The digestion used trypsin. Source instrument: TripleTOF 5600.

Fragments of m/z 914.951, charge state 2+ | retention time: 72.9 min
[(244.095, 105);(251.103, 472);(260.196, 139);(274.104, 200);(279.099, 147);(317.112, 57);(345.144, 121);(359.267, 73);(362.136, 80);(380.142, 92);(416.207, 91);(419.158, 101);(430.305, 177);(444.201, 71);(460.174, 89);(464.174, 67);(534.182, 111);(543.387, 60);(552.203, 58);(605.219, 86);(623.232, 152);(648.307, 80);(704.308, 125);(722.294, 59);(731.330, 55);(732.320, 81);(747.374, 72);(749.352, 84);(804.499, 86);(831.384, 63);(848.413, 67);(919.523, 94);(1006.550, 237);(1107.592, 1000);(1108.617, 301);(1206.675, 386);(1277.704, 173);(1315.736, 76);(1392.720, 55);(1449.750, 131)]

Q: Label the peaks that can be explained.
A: y2+ +LK 260.20; y3+ +V 359.27; y4+ +A 430.31; y5+ +L 543.39; y7+ +NF 804.50; y8+ +D 919.52; y9+ +S 1006.55; y10+ +T 1107.59; y11+ +V 1206.68; y12+ +A 1277.70; y13+ +D 1392.72; y14+ +G 1449.75; b2+ +DY 279.10; b3+ +T 380.14; b5+ +GD 552.20; b6+ +A 623.23; b7+ +V 722.29; b3-H2O+ 362.14; b4-H2O+ 419.16; b5-H2O+ 534.18; b6-H2O+ 605.22; a2+ 251.10; int TGD 274.10; int SDN 317.11; int SDNF 464.17

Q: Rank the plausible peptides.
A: DYTGDAVTSDNFLAVLK (prob. 0.99)

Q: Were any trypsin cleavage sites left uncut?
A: No missed sites.

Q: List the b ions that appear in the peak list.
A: b2, b3, b5, b6 and b7.